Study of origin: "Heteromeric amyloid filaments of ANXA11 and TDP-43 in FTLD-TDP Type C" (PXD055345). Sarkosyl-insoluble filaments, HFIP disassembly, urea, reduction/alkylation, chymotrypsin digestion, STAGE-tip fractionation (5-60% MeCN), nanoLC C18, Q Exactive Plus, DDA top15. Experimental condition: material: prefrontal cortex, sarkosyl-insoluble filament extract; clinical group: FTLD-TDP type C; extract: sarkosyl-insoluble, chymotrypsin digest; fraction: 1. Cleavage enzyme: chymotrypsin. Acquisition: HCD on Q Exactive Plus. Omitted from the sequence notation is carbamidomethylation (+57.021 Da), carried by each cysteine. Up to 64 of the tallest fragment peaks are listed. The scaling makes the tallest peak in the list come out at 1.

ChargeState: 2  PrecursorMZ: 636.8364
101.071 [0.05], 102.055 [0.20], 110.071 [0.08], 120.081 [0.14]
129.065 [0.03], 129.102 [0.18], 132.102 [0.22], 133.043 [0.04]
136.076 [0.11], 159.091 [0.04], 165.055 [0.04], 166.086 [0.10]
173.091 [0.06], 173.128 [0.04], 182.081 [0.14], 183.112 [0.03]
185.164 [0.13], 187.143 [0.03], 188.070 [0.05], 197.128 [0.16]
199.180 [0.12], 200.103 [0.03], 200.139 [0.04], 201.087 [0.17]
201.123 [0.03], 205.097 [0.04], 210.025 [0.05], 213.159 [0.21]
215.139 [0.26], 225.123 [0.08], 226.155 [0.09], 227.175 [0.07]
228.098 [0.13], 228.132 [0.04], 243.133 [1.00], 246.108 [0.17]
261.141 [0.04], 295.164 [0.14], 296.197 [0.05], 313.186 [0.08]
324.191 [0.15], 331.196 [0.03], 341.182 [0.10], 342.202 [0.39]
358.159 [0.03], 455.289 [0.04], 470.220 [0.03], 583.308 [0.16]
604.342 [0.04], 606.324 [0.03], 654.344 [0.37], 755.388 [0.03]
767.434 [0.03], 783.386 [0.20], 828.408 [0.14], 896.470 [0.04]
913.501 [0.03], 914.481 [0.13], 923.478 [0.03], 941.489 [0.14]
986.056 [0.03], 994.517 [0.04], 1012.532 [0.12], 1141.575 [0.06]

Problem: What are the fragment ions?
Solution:
imm E 102.055
y1 132.102
b3-H2O 228.098
y2-H2O 243.133
b3 246.108
y2 261.141
b4-H2O 341.182
int(DEL) 358.159
int(PKDE) 470.220
int(PKDEL) 583.308
int(PKDELA) 654.344
b8 828.408
y8-H2O 896.470
a9 913.501
y8 914.481
b9-H2O 923.478
b9 941.489
b10-H2O 994.517
b10 1012.532
b11 1141.575

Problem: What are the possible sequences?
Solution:
1) SGTLPKDELAEL (very high, 99%)

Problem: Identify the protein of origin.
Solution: Dedicator of cytokinesis protein 5 (DOCK5, Q9H7D0), residues 133 to 144.

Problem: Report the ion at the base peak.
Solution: The m/z 243.133 peak is y2-H2O, meaning the last 2 residues (EL), charge 1+ after loss of water.